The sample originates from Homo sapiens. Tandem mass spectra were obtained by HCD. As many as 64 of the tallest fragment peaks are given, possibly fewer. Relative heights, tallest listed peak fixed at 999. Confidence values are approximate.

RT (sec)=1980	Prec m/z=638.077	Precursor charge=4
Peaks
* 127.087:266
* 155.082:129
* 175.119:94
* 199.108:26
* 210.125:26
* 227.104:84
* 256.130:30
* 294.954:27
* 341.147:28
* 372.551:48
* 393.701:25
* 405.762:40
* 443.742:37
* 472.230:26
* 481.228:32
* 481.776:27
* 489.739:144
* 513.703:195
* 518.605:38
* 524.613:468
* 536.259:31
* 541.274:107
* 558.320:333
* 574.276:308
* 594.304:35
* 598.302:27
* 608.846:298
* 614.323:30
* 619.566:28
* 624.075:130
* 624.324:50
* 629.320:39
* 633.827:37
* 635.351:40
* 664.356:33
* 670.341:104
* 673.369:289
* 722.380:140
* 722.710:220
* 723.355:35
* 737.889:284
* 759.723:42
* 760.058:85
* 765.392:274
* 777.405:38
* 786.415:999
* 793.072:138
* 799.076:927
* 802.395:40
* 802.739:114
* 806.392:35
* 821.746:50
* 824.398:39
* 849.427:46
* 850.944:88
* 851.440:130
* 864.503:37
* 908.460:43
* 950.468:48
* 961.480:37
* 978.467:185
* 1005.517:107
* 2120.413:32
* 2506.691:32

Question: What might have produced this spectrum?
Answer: {"GPTERPPNEPEETPVQRPSLYR": "99%"}

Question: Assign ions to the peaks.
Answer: 127.087 is a2, 155.082 is b2, 175.119 is y1, 199.108 is int. PT, 227.104 is int. EP, 256.130 is b3, 341.147 is int. PNE, 372.551 is y9³⁺, 481.228 is b9-NH3²⁺, 489.739 is b9²⁺, 524.613 is y13³⁺, 541.274 is b5, 558.320 is y9²⁺, 608.846 is y10²⁺, 633.827 is parent-NH3⁴⁺, 635.351 is y5, 664.356 is y11-H2O²⁺, 670.341 is y17³⁺, 673.369 is y11²⁺, 722.380 is y18³⁺, 722.710 is y18³⁺ isotope, 737.889 is y12²⁺, 765.392 is y19³⁺, 777.405 is y13-H2O²⁺, 786.415 is y13²⁺, 799.076 is y20³⁺, 849.427 is b8, 850.944 is y14²⁺, 851.440 is y14²⁺ isotope, 950.468 is a9, 978.467 is b9

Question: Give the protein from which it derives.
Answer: Acylglycerol kinase, mitochondrial (AGK, Q53H12), residues 256 to 277.

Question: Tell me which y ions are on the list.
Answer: y1, y5, y9, y10, y11, y12, y13, y14, y17, y18, y19 and y20.